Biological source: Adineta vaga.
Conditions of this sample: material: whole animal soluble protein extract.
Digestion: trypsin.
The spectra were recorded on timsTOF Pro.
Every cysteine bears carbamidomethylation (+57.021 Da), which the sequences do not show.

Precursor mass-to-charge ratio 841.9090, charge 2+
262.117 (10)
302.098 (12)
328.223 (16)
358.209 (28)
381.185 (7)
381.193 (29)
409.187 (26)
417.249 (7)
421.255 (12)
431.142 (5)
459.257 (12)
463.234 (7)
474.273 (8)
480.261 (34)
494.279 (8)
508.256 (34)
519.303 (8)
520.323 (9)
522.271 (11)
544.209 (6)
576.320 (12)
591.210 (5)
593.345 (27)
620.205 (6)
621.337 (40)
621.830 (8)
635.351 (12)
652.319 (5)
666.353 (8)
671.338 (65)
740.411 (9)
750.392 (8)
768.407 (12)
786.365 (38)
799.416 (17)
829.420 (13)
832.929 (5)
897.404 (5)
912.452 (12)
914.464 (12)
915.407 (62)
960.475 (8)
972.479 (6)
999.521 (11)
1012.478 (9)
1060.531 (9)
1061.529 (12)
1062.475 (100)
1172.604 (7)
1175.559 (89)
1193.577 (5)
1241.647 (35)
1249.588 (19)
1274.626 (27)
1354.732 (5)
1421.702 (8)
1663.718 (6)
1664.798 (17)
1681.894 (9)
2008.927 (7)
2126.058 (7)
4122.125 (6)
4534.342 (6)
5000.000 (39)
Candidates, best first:
* GFGFVLFEDPDTPNK	99%
Modifications: none
Formula: C79H111N17O24
Calculated mass: 1681.7988 Da
Mass error: +2.8 ppm
Share of listed intensity explained: 61%
Cleavages seen: 9 of 14
Measured neutral mass: 1681.803 Da
Fragment assignments: b3+ = 262.117, y3+ = 358.209, a4+ = 381.193, b4+ = 409.187, int(GFVL) = 417.249, y4+ = 459.257, a5+ = 480.261, b5+ = 508.256, a6+ = 593.345, b6+ = 621.337, y6+ = 671.338, a7+ = 740.411, b7-H2O+ = 750.392, b7+ = 768.407, y7+ = 786.365, y8-H2O+ = 897.404, y8+ = 915.407, b9+ = 1012.478, y9+ = 1062.475, y10+ = 1175.559, y11+ = 1274.626, y12+ = 1421.702